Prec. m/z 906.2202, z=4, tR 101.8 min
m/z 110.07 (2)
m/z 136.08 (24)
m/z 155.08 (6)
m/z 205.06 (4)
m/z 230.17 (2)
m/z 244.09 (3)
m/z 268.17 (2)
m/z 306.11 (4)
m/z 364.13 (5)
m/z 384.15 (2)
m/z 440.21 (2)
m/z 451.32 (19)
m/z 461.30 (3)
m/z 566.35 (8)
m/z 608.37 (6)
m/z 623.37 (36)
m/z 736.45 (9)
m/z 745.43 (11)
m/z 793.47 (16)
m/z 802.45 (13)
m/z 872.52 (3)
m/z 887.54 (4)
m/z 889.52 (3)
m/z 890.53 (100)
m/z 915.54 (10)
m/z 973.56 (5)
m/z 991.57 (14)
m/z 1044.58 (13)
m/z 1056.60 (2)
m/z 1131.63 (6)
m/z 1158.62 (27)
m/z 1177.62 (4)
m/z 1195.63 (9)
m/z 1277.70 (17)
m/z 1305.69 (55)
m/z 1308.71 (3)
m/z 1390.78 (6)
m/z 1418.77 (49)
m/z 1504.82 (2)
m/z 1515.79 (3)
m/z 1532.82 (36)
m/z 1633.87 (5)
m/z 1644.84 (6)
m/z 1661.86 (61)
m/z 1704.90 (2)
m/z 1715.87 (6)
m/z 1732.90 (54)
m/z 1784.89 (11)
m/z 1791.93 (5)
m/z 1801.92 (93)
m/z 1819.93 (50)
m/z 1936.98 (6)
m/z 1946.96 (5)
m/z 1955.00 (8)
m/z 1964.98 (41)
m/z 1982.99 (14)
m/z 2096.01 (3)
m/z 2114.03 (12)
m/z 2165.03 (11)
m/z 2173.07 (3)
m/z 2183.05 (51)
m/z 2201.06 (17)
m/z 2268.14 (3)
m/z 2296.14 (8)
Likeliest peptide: (+304.21)-GVFHGIENFINEASYMSILGM(+15.99)TPGLGDK(+304.21) - 0.99
Modifications: a TMTpro tag on the N-terminus, oxidation on M21 and a TMTpro tag on K28
Formula: C150[13C]14H255N35[15N]4O48S2
Theoretical neutral mass: 3620.8504 Da
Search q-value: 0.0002
Source protein: Glutamate dehydrogenase 1, mitochondrial (Glud1, P10860)
Precursor neutral mass: 3620.852 Da
Order not shown by the fragments: G1-V2, G20-M21
Peak identities:
y1	451.32
y2	566.35
y3	623.37
y4	736.45
y5	793.47
y6	890.53
y7	991.57
y9	1195.63
y10	1308.71
b2	461.30
b3	608.37
b4	745.43
b5	802.45
b6	915.54
b7	1044.58
b8	1158.62
b9	1305.69
b10	1418.77
b11	1532.82
b12	1661.86
b13	1732.90
b14	1819.93
b15	1982.99
b16	2114.03
b17	2201.06
y6-18	872.52
y7-18	973.56
y9-64	1131.63
y9-18	1177.62
b11-17	1515.79
b12-17	1644.84
b13-17	1715.87
b14-18	1801.92
b15-18	1964.98
b16-18	2096.01
b17-18	2183.05
b18-18	2296.14
a6	887.54
a9	1277.70
a10	1390.78
a11	1504.82
a12	1633.87
a13	1704.90
a14	1791.93
a15	1955.00
a17	2173.07
int(PG)	155.08
int(GM(+15.99))	205.06
int(EN)	244.09
int(PGL)	268.17
int(GM(+15.99)T)	306.11
int(PGLGD)	440.21
immonium H	110.07
immonium Y	136.08

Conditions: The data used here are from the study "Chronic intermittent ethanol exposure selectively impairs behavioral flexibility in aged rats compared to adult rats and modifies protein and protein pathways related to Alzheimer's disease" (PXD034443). The sample material stems from Rattus norvegicus. Sample details: material: hippocampus; time: young adult (8 weeks old at start); tmt mix: ethanol gavage and water gavage rats; fraction: 17. Proteolysis was carried out with trypsin. Measurements were performed with Q Exactive HF as the instrument.